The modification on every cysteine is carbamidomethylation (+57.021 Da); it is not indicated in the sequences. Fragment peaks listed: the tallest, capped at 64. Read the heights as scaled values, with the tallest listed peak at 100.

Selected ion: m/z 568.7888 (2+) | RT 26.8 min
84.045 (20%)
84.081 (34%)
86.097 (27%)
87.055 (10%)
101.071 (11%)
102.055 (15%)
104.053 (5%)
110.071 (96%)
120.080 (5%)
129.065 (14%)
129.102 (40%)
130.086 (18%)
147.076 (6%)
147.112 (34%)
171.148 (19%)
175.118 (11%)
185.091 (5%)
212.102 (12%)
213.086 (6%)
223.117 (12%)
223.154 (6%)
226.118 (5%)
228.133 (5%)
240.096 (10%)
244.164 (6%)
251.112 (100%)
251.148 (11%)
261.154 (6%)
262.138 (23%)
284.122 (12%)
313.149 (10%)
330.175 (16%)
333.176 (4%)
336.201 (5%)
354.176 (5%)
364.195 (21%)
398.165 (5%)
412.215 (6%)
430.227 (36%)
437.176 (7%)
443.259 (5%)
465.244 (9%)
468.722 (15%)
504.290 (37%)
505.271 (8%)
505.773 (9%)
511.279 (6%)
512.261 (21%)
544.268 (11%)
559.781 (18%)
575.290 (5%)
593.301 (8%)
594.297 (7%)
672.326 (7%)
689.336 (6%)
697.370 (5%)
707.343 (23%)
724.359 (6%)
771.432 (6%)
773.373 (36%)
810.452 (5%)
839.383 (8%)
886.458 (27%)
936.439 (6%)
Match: [+42.0106]-AHLTQNPADK
Conf.: 99%
Lower-ranked matches: none in contention
Calculated mass: 1135.5622 Da | Intensity explained: 72% | Bonds covered: 9 of 9 | Protein's organism: Sparus aurata | Precursor neutral mass: 1135.563 Da
Labelled peaks:
| m/z | ion |
|---|---|
| 84.045 | immonium Q-NH3 |
| 84.081 | immonium K-NH3 |
| 86.097 | immonium L/I |
| 87.055 | immonium N |
| 101.071 | immonium Q |
| 110.071 | immonium H |
| 129.102 | y1-H2O+ |
| 130.086 | y1-NH3+ |
| 147.112 | y1+ |
| 212.102 | int. NP |
| 223.117 | a2+ |
| 223.154 | int. HL-CO |
| 251.112 | b2+ |
| 251.148 | int. HL |
| 262.138 | y2+ |
| 284.122 | int. PAD |
| 333.176 | y3+ |
| 336.201 | a3+ |
| 354.176 | b6++ |
| 364.195 | b3+ |
| 398.165 | int. NPAD |
| 412.215 | y4-H2O+ |
| 430.227 | y4+ |
| 465.244 | b4+ |
| 512.261 | y9++ |
| 544.268 | y5+ |
| 559.781 | precursor-H2O++ |
| 575.290 | b5-H2O+ |
| 593.301 | b5+ |
| 672.326 | y6+ |
| 689.336 | b6-H2O+ |
| 707.343 | b6+ |
| 773.373 | y7+ |
| 886.458 | y8+ |

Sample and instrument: The sample under study is from Sparus aurata. The sample: material: skin mucus; treatment: repeated net-handling. The protein sample was treated with trypsin for digestion. Acquisition instrument: Q Exactive.